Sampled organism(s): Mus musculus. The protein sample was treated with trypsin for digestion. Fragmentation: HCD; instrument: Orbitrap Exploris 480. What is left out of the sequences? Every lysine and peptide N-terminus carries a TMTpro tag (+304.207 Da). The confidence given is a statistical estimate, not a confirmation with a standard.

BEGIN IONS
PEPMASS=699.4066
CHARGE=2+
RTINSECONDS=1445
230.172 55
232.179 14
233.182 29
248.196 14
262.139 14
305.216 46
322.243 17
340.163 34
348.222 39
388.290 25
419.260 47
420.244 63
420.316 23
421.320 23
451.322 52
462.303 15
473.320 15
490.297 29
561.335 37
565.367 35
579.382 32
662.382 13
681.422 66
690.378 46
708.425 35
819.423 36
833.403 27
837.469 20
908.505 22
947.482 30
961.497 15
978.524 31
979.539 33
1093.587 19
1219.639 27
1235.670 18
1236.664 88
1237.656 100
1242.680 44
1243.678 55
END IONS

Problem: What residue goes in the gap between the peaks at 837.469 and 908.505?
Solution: The gap equals 71.036 and corresponds to alanine (A), which has a residue mass of 71.037.

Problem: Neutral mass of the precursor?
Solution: In daltons, 1396.799, from (m/z − 1.00728) × 2.

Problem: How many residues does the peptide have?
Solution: Residues: 7.

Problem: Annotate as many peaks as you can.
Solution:
y1 +K 451.322
y2 +Q 579.382
y3 +E 708.425
y4 +E 837.469
y5 +A 908.505
y6 +A 979.539
b1 +N 419.260
b2 +A 490.297
b3 +A 561.335
b4 +E 690.378
b5 +E 819.423
b6 +Q 947.482
a2 462.303
a4 662.382
tag ion 305.216

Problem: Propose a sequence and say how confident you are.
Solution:
#1 NAAEEQK, probability 0.90

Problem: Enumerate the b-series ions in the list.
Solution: b1, b2, b3, b4, b5 and b6.

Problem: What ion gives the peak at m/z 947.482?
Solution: At m/z 947.482: b6, corresponding to the first 6 residues (NAAEEQ), charge 1+.